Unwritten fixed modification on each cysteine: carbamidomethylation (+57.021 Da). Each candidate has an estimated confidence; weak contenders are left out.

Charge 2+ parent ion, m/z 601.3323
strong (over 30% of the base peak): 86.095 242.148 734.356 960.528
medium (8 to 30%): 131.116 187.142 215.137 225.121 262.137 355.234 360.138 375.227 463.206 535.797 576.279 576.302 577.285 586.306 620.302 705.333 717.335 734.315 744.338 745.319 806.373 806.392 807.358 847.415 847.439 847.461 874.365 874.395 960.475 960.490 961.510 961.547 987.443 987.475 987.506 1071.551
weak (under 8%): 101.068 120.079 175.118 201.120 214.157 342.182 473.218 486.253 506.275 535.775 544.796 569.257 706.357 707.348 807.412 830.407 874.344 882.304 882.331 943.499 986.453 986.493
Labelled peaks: y(2) = 262.137, y(3) = 375.227, y(4) = 506.275, y(5) = 620.302, y(6) = 734.356, y(7) = 847.439, y(8) = 960.528, y(9)(2+) = 544.796, b(2) = 242.148, b(3) = 355.234, y(6)-17 = 717.335, y(7)-17 = 830.407, y(8)-17 = 943.499, y(9)-17 = 1071.551, y(9)-18(2+) = 535.797, b(2)-17 = 225.121, a(2) = 214.157, int INN = 342.182, int NNM = 360.138, int INNM = 473.218, imm(L/I) = 86.095
Best hit: IQLINNMLDK (confidence 0.99)
Mods: none | Elemental formula: C52H92N14O16S | Calculated monoisotopic mass: 1200.6536 Da | Matched intensity: 47% | Protein match: Phosphoglycerate kinase 1 (PGK1, P00558) | Residues: 221-230 | Residues whose order the peaks leave open: D9-K10

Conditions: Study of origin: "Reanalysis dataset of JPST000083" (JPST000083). This sample is of Homo sapiens origin. Deep proteome profiling of a human induced pluripotent stem cell line by single-shot LC-MS/MS on a two-meter monolithic silica C18 capillary column without prefractionation. there are no experimental groups. Sample conditions: strain: 414C2 induced pluripotent stem cell line; material: cells. Peptides were produced with trypsin as the protease. For these measurements the instrument was TripleTOF 5600.